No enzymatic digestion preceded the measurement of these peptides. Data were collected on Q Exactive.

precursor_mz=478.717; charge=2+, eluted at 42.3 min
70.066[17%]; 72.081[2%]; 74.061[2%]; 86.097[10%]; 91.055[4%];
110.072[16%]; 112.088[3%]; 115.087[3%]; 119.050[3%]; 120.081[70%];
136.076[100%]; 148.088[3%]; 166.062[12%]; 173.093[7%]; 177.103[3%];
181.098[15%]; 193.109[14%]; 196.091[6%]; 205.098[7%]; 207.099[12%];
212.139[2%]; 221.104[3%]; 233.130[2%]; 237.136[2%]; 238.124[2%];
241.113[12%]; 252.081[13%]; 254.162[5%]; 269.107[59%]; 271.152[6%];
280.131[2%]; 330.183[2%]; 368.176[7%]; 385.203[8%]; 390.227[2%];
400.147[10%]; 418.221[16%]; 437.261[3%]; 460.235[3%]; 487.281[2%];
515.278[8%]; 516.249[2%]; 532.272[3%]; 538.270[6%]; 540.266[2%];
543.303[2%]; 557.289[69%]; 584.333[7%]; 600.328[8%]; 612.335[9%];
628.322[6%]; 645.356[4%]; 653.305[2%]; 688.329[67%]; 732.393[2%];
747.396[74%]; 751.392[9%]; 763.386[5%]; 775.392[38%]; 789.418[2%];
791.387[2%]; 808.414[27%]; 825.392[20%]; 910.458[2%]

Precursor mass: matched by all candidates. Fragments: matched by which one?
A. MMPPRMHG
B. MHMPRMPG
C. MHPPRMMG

Option B. Per candidate, the matched b and y ions number 1 for A, 8 for B and 3 for C.

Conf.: 99%
Annotation:
557.289 y5+
688.329 y6+
269.107 b2+
825.392 y7+
70.066 P immonium
110.072 H immonium
241.113 a2+
400.147 b3+
385.203 int. MPR
173.093 y2+
460.235 y4+
112.088 R-NH3 immonium
540.266 y5-NH3+
653.305 b5+